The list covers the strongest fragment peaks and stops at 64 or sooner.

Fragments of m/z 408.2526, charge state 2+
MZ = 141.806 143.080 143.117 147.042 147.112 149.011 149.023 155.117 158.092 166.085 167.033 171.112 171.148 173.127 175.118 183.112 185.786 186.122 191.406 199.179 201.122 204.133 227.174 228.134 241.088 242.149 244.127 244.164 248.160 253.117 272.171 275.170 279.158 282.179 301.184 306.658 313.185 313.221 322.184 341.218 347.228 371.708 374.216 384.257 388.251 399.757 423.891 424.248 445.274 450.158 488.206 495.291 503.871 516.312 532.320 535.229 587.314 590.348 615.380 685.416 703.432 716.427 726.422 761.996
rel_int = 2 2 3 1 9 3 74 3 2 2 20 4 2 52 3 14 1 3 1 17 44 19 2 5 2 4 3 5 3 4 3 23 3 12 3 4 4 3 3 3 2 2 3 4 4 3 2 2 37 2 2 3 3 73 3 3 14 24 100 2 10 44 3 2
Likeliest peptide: VTVAGLAGK
Confidence: confident
Bond coverage: 8 of 8
Organism: Homo sapiens
Observed mass: 814.491 Da
Residues the ladder does not order: none
Interpreted peaks: internal VA-CO at 143.117, y1 at 147.112, internal VA at 171.112, a2 at 173.127, b2-H2O at 183.112, y2-H2O at 186.122, b2 at 201.122, y2 at 204.133, internal VAG at 228.134, internal AGL at 242.149, y3 at 275.170, b3-H2O at 282.179, internal AGLA at 313.185, internal VAGL at 341.218, y4 at 388.251, y5 at 445.274, y6 at 516.312, y7 at 615.380, y8 at 716.427

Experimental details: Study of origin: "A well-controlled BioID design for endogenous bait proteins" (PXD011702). The material is from Homo sapiens. Sample details: strain: HCT116; material: cells; treatment: doxorubicin and biotin; dose: doxorubicin 1 µM; biotin 50 µM; time: 24 h; medium: McCoy's 5A with dialyzed FBS; extract: streptavidin enrichment of biotinylated proteins. Cleaved with trypsin. Data were collected on Q Exactive. The peak lists were processed by MaxQuant, which moves fragments of known charge to their 1+ m/z.